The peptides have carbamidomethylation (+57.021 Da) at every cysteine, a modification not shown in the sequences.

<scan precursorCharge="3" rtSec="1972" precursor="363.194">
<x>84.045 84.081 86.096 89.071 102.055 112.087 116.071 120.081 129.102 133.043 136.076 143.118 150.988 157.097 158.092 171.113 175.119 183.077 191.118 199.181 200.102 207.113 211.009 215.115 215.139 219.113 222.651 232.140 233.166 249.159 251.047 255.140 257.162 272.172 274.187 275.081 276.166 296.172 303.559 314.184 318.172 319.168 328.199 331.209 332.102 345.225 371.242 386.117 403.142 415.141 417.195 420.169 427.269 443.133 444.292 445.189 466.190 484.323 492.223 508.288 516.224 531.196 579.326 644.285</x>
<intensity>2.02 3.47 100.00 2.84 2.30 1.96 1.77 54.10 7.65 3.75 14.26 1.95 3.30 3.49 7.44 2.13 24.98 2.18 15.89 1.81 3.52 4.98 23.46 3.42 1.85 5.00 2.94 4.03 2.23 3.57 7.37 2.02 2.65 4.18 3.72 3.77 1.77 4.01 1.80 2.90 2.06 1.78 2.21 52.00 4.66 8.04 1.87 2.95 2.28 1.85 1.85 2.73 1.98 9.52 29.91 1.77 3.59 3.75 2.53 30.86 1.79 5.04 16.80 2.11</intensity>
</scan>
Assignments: 84.045 -> imm Q-NH3; 86.096 -> imm L/I; 112.087 -> imm R-NH3; 129.102 -> internal GV-CO; 133.043 -> imm C(cam); 143.118 -> internal GL-CO; 157.097 -> internal GV; 158.092 -> y1-NH3; 171.113 -> internal GL; 175.119 -> y1; 183.077 -> b2-NH3; 200.102 -> b2; 222.651 -> y4^2+; 257.162 -> y2-NH3; 274.187 -> y2; 275.081 -> internal CGG; 314.184 -> y3-NH3; 331.209 -> y3; 332.102 -> internal CGGG; 403.142 -> internal QCGG; 427.269 -> y4-NH3; 444.292 -> y4; 531.196 -> b6; 644.285 -> b7
What it could be:
#1 AQCGGGLLGVR: very strong
PTMs: only the fixed ones
Formula: C44H78N16O14S
Theoretical neutral mass: 1086.5604 Da
Backbone bonds with an ion: 6 of 10
Protein: Versican core protein (VCAN, P13611)
Precursor neutral mass: 1086.560 Da
Stretches of unproven order: A1-Q2, C3-G6

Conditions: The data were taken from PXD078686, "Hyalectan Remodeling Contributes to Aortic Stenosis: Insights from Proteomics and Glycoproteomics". This sample is of Homo sapiens origin. Recorded for this sample: material: aortic valve leaflet; extract: 4 M guanidine hydrochloride extract (core matrisome), deglycosylated. Proteolysis was carried out with trypsin. Instrument: Q Exactive HF, HCD.